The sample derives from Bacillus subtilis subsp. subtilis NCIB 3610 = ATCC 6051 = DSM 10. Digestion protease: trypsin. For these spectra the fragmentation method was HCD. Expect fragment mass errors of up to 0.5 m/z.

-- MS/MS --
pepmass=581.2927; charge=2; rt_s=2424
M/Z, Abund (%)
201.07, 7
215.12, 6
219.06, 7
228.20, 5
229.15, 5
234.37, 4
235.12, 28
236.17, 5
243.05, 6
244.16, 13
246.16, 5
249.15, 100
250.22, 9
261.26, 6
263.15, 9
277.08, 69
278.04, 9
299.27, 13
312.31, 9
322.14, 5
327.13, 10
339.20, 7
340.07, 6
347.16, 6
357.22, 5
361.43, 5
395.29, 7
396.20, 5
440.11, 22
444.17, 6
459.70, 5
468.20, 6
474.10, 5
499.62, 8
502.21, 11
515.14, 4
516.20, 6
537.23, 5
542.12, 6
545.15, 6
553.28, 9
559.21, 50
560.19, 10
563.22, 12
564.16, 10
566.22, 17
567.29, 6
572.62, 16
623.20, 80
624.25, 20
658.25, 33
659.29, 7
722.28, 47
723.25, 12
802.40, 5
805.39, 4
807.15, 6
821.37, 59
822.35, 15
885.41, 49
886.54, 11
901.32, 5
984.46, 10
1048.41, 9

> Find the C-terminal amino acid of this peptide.
Arginine, i.e. R.

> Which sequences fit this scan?
#1 LYYVGPM(+15.99)FR | confident

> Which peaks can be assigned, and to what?
322.14 → y2
566.22 → y4
623.20 → y5
312.31 → y5^2
722.28 → y6
885.41 → y7
1048.41 → y8
277.08 → b2
440.11 → b3
249.15 → a2
567.29 → y4 M+1
624.25 → y5 M+1
723.25 → y6 M+1
886.54 → y7 M+1

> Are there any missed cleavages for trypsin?
Count: 0.

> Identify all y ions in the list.
y2, y4, y5, y6, y7 and y8.

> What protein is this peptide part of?
Histidine--tRNA ligase (hisS, O32039), residues 105 to 113.

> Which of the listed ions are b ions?
b2 and b3.